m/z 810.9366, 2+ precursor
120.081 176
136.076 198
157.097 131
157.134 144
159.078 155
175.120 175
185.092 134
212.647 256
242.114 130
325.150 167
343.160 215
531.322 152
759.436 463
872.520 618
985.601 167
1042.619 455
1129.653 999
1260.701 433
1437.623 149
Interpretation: SATTMSGLLEVLATAR
Reliability: 0.99
Chemical formula: C68H121N19O24S
Theoretical neutral mass: 1619.8553 Da
Precursor mass error: +2.1 ppm
Explained intensity: 75%
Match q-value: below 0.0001
Source protein: IclR family transcriptional regulator (F6W70_15040, A0AAD3X234)
Stretches of unproven order: S1-A2, E10-V11, L12-A15
Interpreted peaks: y11 = 1129.653, y8 = 872.520, y7 = 759.436, y10 = 1042.619, y12 = 1260.701, b4-H2O = 343.160, y1 = 175.120, y9 = 985.601, b2 = 159.078, y5 = 531.322, b3-H2O = 242.114

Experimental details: Source species: Microbacterium sp. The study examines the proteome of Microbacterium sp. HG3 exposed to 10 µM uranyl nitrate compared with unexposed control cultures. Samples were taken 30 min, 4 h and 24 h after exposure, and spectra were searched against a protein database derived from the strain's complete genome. Proteins were subjected to digestion with trypsin. Acquisition was done on Q Exactive HF.